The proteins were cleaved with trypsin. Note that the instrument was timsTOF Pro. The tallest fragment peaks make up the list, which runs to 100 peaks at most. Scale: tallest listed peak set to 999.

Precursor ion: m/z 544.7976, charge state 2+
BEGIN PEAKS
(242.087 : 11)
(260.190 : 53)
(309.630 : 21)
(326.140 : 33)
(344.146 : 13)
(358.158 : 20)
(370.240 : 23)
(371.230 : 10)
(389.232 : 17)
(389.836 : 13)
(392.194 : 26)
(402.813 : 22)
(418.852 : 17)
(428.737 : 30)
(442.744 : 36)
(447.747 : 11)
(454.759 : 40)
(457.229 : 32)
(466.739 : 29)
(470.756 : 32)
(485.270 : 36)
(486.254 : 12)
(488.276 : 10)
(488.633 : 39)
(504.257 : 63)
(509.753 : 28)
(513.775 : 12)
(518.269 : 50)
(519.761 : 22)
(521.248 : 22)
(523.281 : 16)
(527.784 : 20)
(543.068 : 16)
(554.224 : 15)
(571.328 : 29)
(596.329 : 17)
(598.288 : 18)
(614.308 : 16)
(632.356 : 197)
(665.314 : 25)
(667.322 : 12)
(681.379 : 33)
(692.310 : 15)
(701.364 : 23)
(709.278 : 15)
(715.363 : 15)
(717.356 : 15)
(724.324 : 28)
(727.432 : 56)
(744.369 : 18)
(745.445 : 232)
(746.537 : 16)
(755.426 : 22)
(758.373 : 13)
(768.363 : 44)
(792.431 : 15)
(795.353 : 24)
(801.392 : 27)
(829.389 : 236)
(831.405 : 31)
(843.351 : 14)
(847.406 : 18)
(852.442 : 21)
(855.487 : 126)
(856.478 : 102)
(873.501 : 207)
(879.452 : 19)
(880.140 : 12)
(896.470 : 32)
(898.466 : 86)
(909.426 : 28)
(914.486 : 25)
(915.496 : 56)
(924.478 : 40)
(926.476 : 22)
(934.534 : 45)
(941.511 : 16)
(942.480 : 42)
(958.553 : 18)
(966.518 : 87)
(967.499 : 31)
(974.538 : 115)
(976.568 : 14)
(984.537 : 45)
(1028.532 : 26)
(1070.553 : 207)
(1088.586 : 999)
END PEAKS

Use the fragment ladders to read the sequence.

Precursor (2+) at m/z 544.7976: neutral mass 1087.581 Da.

Reading from the C-terminal end, the y series starts at water plus a proton (19.018):
y2 260.190: +241.172 = a gap, perhaps K + L/I
y3 389.232: +129.042 = E
y4 504.257: +115.025 = D
y5 632.356: +128.099 = K
y6 745.445: +113.089 = L/I
y7 873.501: +128.056 = Q
y8 974.538: +101.037 = T
From the last y ion up to MH+: 114.05 = N

The b ions, taken from the N-terminus, build up from a proton (1.007):
b? 344.146: +343.139 = an unread stretch
b? 457.229: +113.083 = L/I
b? 829.389: +372.160 = a gap consistent with W + W
b? 942.480: +113.091 = L/I
Subtract the last b ion from the whole peptide (MH+, less water): 128.10 = K

The peptide assignment is NTQIKDEIK, for which the calculated mass is 1087.587 Da. Caveat: nothing in these steps tells L from I.

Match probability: 0.99
Fragment annotation:
ion	m/z
y(2)	260.190
b(3)-18	326.140
b(3)	344.146
int(DEI)	358.158
int(QIK)	370.240
y(3)-18	371.230
y(3)	389.232
y(7)-17^2	428.737
b(4)	457.229
int(QIKD)	485.270
y(4)-18	486.254
y(4)	504.257
y(5)	632.356
y(6)-18	727.432
y(6)	745.445
b(7)	829.389
y(7)-18	855.487
y(7)-17	856.478
y(7)	873.501
a(8)	914.486
b(8)-18	924.478
b(8)	942.480
y(8)	974.538
precursor	1088.586